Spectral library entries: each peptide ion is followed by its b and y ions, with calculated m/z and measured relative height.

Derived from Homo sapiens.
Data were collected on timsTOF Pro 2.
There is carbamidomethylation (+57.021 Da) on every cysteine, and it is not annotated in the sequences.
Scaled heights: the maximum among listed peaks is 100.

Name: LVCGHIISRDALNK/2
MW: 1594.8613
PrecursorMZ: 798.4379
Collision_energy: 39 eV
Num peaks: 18
261.156 91 y2
374.240 85 y3
445.277 43 y4
567.271 77 b5
680.355 53 b6
716.405 100 y6
793.439 54 b7
803.437 62 y7
880.471 64 b8
916.521 74 y8
1029.605 43 y9
1151.599 31 b10
1166.664 36 y10
1222.636 30 b11
1223.686 36 y11
1335.720 47 b12
1383.716 79 y12
1449.763 15 b13

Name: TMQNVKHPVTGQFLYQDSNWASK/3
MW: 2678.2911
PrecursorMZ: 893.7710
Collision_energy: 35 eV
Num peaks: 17
468.740 7 b8(2+)
491.261 35 y4
518.274 80 b9(2+)
568.798 78 b10(2+)
605.304 19 y5
661.338 80 b12(2+)
692.336 46 y6
734.872 84 b13(2+)
791.414 100 b14(2+)
807.363 50 y7
872.946 79 b15(2+)
935.422 35 y8
936.975 63 b16(2+)
994.488 50 b17(2+)
1038.004 47 b18(2+)
1098.485 57 y9
1211.569 72 y10

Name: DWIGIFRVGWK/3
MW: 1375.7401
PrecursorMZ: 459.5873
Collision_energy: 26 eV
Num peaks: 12
302.114 40 b2
390.214 34 y3
396.729 79 y6(2+)
453.271 100 y7(2+)
481.782 76 y8(2+)
489.282 91 y4
538.324 60 y9(2+)
631.364 81 y10(2+)
645.383 76 y5
792.452 76 y6
905.536 38 y7
962.557 46 y8

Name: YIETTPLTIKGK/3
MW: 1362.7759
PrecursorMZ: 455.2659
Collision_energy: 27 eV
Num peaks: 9
332.229 92 y3
378.753 53 y7(2+)
429.276 100 y8(2+)
445.313 42 y4
546.361 70 y5
659.445 62 y6
756.498 26 y7
857.545 39 y8
919.477 50 b8

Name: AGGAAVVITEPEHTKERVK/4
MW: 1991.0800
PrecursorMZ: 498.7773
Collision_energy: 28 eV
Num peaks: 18
257.124 38 b4
328.162 52 b5
402.282 17 y3
427.230 40 b6
449.267 46 y7(2+)
526.298 40 b7
531.325 35 y4
562.315 100 y9(2+)
659.420 27 y5
677.360 41 y11(2+)
733.902 98 y12(2+)
740.430 32 b9
760.468 39 y6
783.436 52 y13(2+)
832.970 41 y14(2+)
897.526 30 y7
1123.622 32 y9
1353.712 29 y11

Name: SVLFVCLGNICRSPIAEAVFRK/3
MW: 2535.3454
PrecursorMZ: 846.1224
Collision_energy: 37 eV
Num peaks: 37
300.192 52 b3
375.219 10 y6(2+)
447.260 38 b4
450.282 14 y3
515.806 48 y9(2+)
546.329 38 b5
549.351 13 y4
559.322 22 y10(2+)
620.388 11 y5
637.372 25 y11(2+)
706.359 13 b6
710.365 24 b12(2+)
717.388 19 y12(2+)
749.430 14 y6
773.930 32 y13(2+)
802.408 4 b14(2+)
819.443 27 b7
820.468 15 y7
830.951 16 y14(2+)
858.950 17 b15(2+)
859.462 76 y15(2+)
876.465 11 b8
894.468 9 b16(2+)
916.004 40 y16(2+)
933.552 10 y8
958.990 27 b17(2+)
990.508 6 b9
994.508 9 b18(2+)
996.019 100 y17(2+)
1030.604 10 y9
1045.553 46 y18(2+)
1103.592 23 b10
1117.577 11 b20(2+)
1117.636 11 y10
1119.088 20 y19(2+)
1175.630 27 y20(2+)
1506.756 12 b13

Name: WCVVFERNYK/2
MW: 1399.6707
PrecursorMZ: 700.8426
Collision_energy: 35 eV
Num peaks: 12
347.117 100 b2
446.186 73 b3
545.254 39 b4
580.320 40 y4
692.323 67 b5
709.363 28 y5
821.365 33 b6
856.431 13 y6
955.500 49 y7
1054.568 62 y8
1214.599 50 y9
1254.572 17 b9

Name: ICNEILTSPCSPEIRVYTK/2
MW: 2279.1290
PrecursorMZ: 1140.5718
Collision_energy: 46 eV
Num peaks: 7
517.208 100 b4
779.477 38 y6
1005.573 55 y8
1092.605 61 y9
1252.635 9 y10
1349.688 66 y11
1436.720 73 y12

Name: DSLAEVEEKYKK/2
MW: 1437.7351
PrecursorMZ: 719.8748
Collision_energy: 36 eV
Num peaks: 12
316.150 81 b3
387.187 89 b4
438.271 78 y3
566.366 44 y4
615.298 35 b6
695.409 24 y5
824.451 97 y6
923.520 44 y7
1052.562 100 y8
1123.599 69 y9
1164.542 38 b10
1236.683 79 y10

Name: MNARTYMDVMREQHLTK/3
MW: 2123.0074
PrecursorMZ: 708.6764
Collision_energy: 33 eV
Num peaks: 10
248.160 73 y2
361.245 61 y3
498.303 58 y4
571.311 100 y9(2+)
737.340 42 b6
813.863 74 b13(2+)
882.392 68 b14(2+)
938.934 66 b15(2+)
983.407 67 b8
989.458 58 b16(2+)

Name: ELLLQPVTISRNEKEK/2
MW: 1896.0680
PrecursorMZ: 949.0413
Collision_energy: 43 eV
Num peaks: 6
243.134 74 b2
469.302 77 b4
597.361 100 b5
890.469 42 y7
1300.722 5 y11
1428.781 46 y12

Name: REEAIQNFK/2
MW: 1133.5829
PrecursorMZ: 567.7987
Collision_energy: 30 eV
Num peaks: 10
294.181 100 y2
408.224 86 y3
415.194 71 b3
486.231 67 b4
536.283 44 y4
599.315 86 b5
720.404 95 y6
727.373 58 b6
841.416 42 b7
988.485 67 b8

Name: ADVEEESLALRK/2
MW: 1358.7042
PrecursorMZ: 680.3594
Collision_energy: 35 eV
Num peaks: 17
286.140 41 b3
303.214 33 y2
415.182 100 b4
416.298 27 y3
487.335 27 y4
544.225 24 b5
600.419 45 y5
673.268 41 b6
687.451 70 y6
760.300 33 b7
816.494 90 y7
944.421 28 b9
945.536 43 y8
1074.579 20 y9
1173.647 9 y10
1213.606 19 b11
1288.674 22 y11

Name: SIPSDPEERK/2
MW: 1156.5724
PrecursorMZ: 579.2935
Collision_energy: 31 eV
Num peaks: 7
432.257 73 y3
597.288 39 b6
658.352 100 y5
773.379 35 y6
860.411 22 y7
957.464 31 y8
1011.474 30 b9